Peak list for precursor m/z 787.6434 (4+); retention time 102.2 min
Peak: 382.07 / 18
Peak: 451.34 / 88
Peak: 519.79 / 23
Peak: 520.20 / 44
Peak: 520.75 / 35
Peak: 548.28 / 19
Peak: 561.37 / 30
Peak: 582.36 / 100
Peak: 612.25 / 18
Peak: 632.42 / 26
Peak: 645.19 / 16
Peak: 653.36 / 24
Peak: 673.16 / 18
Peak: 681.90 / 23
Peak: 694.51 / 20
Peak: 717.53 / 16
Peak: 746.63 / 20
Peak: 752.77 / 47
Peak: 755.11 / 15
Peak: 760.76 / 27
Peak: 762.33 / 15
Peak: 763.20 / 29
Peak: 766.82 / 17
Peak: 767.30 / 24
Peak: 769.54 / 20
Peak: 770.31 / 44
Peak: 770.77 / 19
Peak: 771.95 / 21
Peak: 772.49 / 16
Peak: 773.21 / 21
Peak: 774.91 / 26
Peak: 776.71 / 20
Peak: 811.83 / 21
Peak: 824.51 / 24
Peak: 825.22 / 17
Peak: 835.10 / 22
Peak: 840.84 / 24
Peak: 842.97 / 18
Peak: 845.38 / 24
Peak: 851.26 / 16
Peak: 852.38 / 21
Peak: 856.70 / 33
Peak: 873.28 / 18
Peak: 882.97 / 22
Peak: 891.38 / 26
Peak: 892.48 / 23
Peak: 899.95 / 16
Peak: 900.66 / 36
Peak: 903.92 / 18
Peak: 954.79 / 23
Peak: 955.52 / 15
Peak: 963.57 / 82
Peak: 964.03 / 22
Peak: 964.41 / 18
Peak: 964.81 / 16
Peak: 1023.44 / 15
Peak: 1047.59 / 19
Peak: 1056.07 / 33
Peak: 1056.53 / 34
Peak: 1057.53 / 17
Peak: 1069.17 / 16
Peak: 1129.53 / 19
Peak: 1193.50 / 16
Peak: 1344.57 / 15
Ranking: {"[+304.2071]-GAQAMQFGQPLVFDMAYENYMK[+304.2071]": "probable, 90%"}
Modifications: a TMTpro tag on the N-terminus and a TMTpro tag on K22
Formula: C130[13C]14H217N29[15N]4O39S3
Calculated mass: 3146.5525 Da
Mass error: -2.5 ppm
Intensity explained: 19%
Bond coverage: 6 of 21
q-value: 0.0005
Protein's organism: Homo sapiens
Observed mass: 3146.544 Da
Stretches of unproven order: G1-Q3, M5-Q6, F7-L11, V12-Y20
Fragment matches: {"451.34": "y1", "561.37": "b3", "582.36": "y2", "632.42": "b4", "717.53": "b11++", "891.38": "b6", "1129.53": "y16++"}

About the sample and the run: Sample origin: Homo sapiens. Sample conditions: material: cultured cells; mixed conditions: mesothelioma patient-derived cell lines 7T, 8T, 13T and healthy primary control cells. Proteins were proteolysed with trypsin. Spectra were acquired by CID fragmentation; the instrument was Orbitrap Fusion Lumos. Low-resolution MS/MS; allow 0.5 m/z on fragment masses.